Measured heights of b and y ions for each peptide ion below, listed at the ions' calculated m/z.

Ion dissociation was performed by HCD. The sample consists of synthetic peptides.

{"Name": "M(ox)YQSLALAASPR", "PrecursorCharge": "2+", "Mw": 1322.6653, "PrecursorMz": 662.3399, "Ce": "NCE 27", "mz_values": [175.119, 272.172, 311.106, 359.204, 430.241, 439.165, 501.278, 526.197, 614.362, 639.281, 685.399, 710.318, 798.483, 823.402, 885.515, 894.439, 965.476, 1013.574, 1052.508, 1176.637], "intensity_values": [2, 19, 50, 37, 33, 57, 65, 14, 57, 8, 100, 12, 35, 6, 97, 4, 3, 62, 1, 8], "ann": ["y1", "y2", "b2", "y3", "y4", "b3", "y5", "b4", "y6", "b5", "y7", "b6", "y8", "b7", "y9", "b8", "b9", "y10", "b10", "y11"]}

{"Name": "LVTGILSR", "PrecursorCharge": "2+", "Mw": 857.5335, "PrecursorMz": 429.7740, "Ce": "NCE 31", "mz_values": [175.119, 213.160, 262.151, 371.229, 375.235, 488.319, 545.341, 646.388, 745.457], "intensity_values": [5, 12, 3, 1, 9, 4, 18, 100, 11], "ann": ["y1", "b2", "y2", "b4", "y3", "y4", "y5", "y6", "y7"]}

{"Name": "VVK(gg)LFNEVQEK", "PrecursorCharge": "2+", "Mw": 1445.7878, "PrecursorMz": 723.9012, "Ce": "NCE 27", "mz_values": [147.113, 199.144, 276.155, 404.214, 441.282, 503.282, 554.366, 624.833, 632.325, 674.367, 701.434, 746.368, 893.436, 944.520, 1006.520, 1043.588, 1248.658], "intensity_values": [10, 15, 8, 13, 32, 17, 13, 100, 12, 29, 8, 29, 71, 3, 97, 4, 44], "ann": ["y1", "b2", "y2", "y3", "b3", "y4", "b4", "y9^2", "y5", "y10^2", "b5", "y6", "y7", "b7", "y8", "b8", "y9"]}

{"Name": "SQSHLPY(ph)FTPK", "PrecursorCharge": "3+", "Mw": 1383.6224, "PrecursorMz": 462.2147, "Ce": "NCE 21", "mz_values": [147.113, 216.098, 244.166, 277.140, 345.213, 416.686, 440.189, 447.181, 473.228, 492.282, 541.757, 553.273, 571.239, 585.273, 649.302, 735.311, 832.364, 945.448], "intensity_values": [1, 21, 3, 1, 1, 16, 3, 2, 4, 2, 2, 4, 2, 100, 4, 2, 13, 3], "ann": ["y1", "b2", "y2", "b5^2", "y3", "y6^2", "b4", "b7^2", "y7^2", "y4", "y8^2", "b5", "b9^2", "y9^2", "y10^2", "y5", "y6", "y7"]}

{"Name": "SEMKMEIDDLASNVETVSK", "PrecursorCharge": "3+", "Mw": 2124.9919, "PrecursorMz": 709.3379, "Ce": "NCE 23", "mz_values": [147.113, 217.082, 234.145, 333.213, 348.122, 388.711, 425.196, 432.227, 434.261, 467.746, 476.217, 482.709, 524.288, 540.223, 563.304, 596.765, 607.258, 632.283, 662.372, 675.799, 732.821, 736.300, 776.415, 782.355, 849.384, 863.447, 889.946, 897.400, 934.484, 955.466, 964.411, 1047.568, 1079.438, 1162.595, 1192.522, 1263.560, 1277.622], "intensity_values": [4, 14, 17, 6, 2, 1, 2, 8, 12, 8, 2, 4, 4, 43, 34, 37, 2, 25, 21, 10, 4, 9, 31, 12, 8, 100, 2, 2, 67, 8, 8, 4, 76, 3, 15, 6, 1], "ann": ["y1", "b2", "y2", "y3", "b3", "y7^2", "b7^2", "y8^2", "y4", "y9^2", "b4", "b8^2", "y10^2", "b9^2", "y5", "b10^2", "b5", "b11^2", "y6", "b12^2", "b13^2", "b6", "y7", "b14^2", "b7", "y8", "y16^2", "b16^2", "y9", "y17^2", "b8", "y10", "b9", "y11", "b10", "b11", "y12"]}

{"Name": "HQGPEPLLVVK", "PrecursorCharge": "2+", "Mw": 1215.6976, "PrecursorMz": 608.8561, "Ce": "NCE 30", "mz_values": [147.113, 246.181, 266.125, 345.250, 380.193, 436.735, 486.269, 540.327, 549.242, 668.471, 759.378, 872.462, 951.587, 971.531, 1070.599, 1079.646], "intensity_values": [50, 45, 83, 10, 9, 10, 14, 13, 12, 41, 32, 58, 100, 48, 13, 11], "ann": ["y1", "y2", "b2", "y3", "b7^2", "b8^2", "b9^2", "y10^2", "b5", "y6", "b7", "b8", "y9", "b9", "b10", "y10"]}

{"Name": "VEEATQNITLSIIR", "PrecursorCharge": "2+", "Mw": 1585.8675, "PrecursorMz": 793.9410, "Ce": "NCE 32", "mz_values": [175.119, 229.118, 288.203, 358.161, 401.287, 429.198, 488.319, 530.246, 601.403, 658.304, 702.451, 772.347, 815.535, 929.578, 1057.636, 1158.684, 1229.721, 1358.764], "intensity_values": [27, 76, 34, 33, 13, 8, 33, 5, 27, 6, 100, 6, 50, 81, 64, 82, 48, 34], "ann": ["y1", "b2", "y2", "b3", "y3", "b4", "y4", "b5", "y5", "b6", "y6", "b7", "y7", "y8", "y9", "y10", "y11", "y12"]}

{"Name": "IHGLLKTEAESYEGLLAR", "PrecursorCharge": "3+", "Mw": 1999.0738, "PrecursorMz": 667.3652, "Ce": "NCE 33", "mz_values": [175.119, 246.156, 251.150, 308.172, 359.240, 411.229, 421.256, 472.324, 529.346, 534.340, 658.388, 662.435, 733.878, 764.886, 790.420, 821.452, 875.473, 908.484, 944.002, 1037.526, 1092.605, 1108.563, 1237.606, 1338.654, 1466.749], "intensity_values": [35, 7, 87, 27, 19, 6, 36, 6, 91, 21, 97, 6, 24, 6, 10, 56, 56, 100, 6, 50, 7, 45, 32, 49, 10], "ann": ["y1", "y2", "b2", "b3", "y3", "y7^2", "b4", "y4", "y5", "b5", "y6", "b6", "y13^2", "b14^2", "y14^2", "y7", "y16^2", "y8", "y17^2", "y9", "b10", "y10", "y11", "y12", "y13"]}

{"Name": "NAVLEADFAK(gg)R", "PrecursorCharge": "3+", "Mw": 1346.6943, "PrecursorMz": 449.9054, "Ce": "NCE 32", "mz_values": [175.119, 186.087, 244.651, 285.156, 318.185, 375.698, 398.240, 411.217, 417.257, 488.294, 527.282, 532.280, 598.320, 635.362, 750.389, 821.426, 950.469, 1063.553], "intensity_values": [34, 45, 3, 47, 20, 4, 7, 5, 46, 98, 5, 7, 3, 75, 64, 100, 60, 9], "ann": ["y1", "b2", "y3^2", "b3", "y4^2", "y5^2", "b4", "y6^2", "y2", "y3", "b5", "y8^2", "b6", "y4", "y5", "y6", "y7", "y8"]}

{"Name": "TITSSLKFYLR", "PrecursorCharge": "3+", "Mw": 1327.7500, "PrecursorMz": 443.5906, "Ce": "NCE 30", "mz_values": [175.119, 215.139, 288.203, 363.719, 420.261, 451.266, 463.777, 507.293, 557.816, 598.335, 614.358, 726.430, 839.514, 926.546, 1013.578], "intensity_values": [17, 17, 5, 6, 4, 16, 20, 25, 100, 50, 7, 34, 11, 18, 5], "ann": ["y1", "b2", "y2", "y5^2", "y6^2", "y3", "y7^2", "y8^2", "y9^2", "y4", "y10^2", "y5", "y6", "y7", "y8"]}

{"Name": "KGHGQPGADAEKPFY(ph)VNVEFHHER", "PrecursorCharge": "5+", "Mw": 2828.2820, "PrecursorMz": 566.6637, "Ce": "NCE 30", "mz_values": [162.095, 175.119, 186.124, 190.606, 221.114, 245.130, 254.635, 289.643, 303.161, 304.162, 323.183, 331.672, 363.178, 367.191, 424.704, 427.699, 441.220, 460.223, 477.233, 508.263, 524.744, 534.255, 551.912, 555.247, 578.279, 583.789, 588.791, 594.610, 626.284, 661.303, 662.337, 699.646, 705.304, 723.325, 725.348, 733.374, 742.332, 774.683, 778.838, 827.364, 832.367, 836.376, 848.401, 854.390, 881.901, 891.412, 938.923, 953.459, 991.451, 1048.481, 1067.502, 1112.994, 1166.570], "intensity_values": [2, 17, 6, 22, 5, 5, 33, 20, 12, 14, 5, 37, 32, 20, 7, 9, 51, 3, 15, 69, 4, 19, 65, 6, 38, 8, 3, 8, 3, 23, 15, 59, 13, 43, 42, 6, 63, 49, 25, 100, 6, 4, 4, 40, 5, 11, 7, 11, 6, 5, 14, 4, 4], "ann": ["b3^2", "y1", "b2", "b4^2", "y3^2", "b8^3", "b5^2", "y4^2", "b6^2", "y2", "b3", "b7^2", "y5^2", "b8^2", "b9^2", "y6^2", "y3", "b10^2", "y7^2", "b5", "b11^2", "y8^2", "y12^3", "b15^3", "y4", "y9^2", "b12^2", "y13^3", "b17^3", "y15^3", "b7", "y16^3", "y10^2", "y17^3", "y5", "b8", "y18^3", "y19^3", "y11^2", "y12^2", "b15^2", "y21^3", "b9", "y6", "b16^2", "y13^2", "b17^2", "y7", "y15^2", "b11", "y8", "y18^2", "y9"]}